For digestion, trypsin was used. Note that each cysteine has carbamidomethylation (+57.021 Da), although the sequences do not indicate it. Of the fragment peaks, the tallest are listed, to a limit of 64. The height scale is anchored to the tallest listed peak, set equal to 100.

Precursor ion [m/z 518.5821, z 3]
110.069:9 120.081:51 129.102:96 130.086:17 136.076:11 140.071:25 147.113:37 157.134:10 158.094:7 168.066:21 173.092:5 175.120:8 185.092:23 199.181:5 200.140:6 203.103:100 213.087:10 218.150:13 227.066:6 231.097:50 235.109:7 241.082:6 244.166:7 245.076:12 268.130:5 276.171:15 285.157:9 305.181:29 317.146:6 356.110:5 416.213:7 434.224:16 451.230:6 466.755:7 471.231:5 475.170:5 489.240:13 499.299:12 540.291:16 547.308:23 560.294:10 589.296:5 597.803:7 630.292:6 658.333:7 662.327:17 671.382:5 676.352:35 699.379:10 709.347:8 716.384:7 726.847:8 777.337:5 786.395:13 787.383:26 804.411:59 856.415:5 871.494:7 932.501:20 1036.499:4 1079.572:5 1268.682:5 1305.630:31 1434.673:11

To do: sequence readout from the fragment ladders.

A precursor at m/z 518.5821 with charge 3+ means a neutral mass of 1552.724 Da.

We read the y series from the C-terminus, starting from water plus a proton (19.018):
y1 147.113: +128.095 = K
y2 218.150: +71.037 = A
y3 305.181: +87.031 = S
y4 434.224: +129.043 = E
y5 547.308: +113.084 = L/I
y6 676.352: +129.044 = E
y7 804.411: +128.059 = Q
y8 932.501: +128.090 = K
y9 1079.572: +147.071 = F
The last y ion falls 474.16 short of MH+, which corresponds to an unassigned stretch

b ladder as read from the N-terminus, with a proton (1.007) as the base:
b2 231.097: +230.090 = maybe E + T, or M + V; order not shown
b4 475.170: +244.073 = maybe D + E, or M(+15.99) + P; order not shown

These singly charged ions give only part of the sequence: <gap 230.090><gap 244.073>FKQELESAK. L = Leu or Ile.

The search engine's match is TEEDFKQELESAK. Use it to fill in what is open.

TE weighs 230.090, for the gap of 230.090.
ED weighs 244.070, for the gap of 244.073.
Its calculated mass is 1552.726 Da, and the precursor gives 1552.724.

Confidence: firm
Marked peaks: [(120.081, "imm F"), (129.102, "y1-H2O"), (130.086, "y1-NH3"), (147.113, "y1"), (200.140, "y2-H2O"), (203.103, "a2"), (213.087, "b2-H2O"), (218.150, "y2"), (227.066, "int ED-H2O"), (231.097, "b2"), (245.076, "int ED"), (276.171, "int FK"), (305.181, "y3"), (416.213, "y4-H2O"), (434.224, "y4"), (466.755, "y8^2"), (475.170, "b4"), (540.291, "y9^2"), (547.308, "y5"), (589.296, "y10-NH3^2"), (597.803, "y10^2"), (662.327, "y11^2"), (676.352, "y6"), (726.847, "y12^2"), (786.395, "y7-H2O"), (787.383, "y7-NH3"), (804.411, "y7"), (932.501, "y8"), (1079.572, "y9"), (1305.630, "y11-H2O"), (1434.673, "y12-H2O")]
Likely also present: RASSSPLFSSYQPK, 3+, precursor 518.93. Ions: y2 244.166, b5 489.240, b7 699.379, y6 709.347, y7 856.415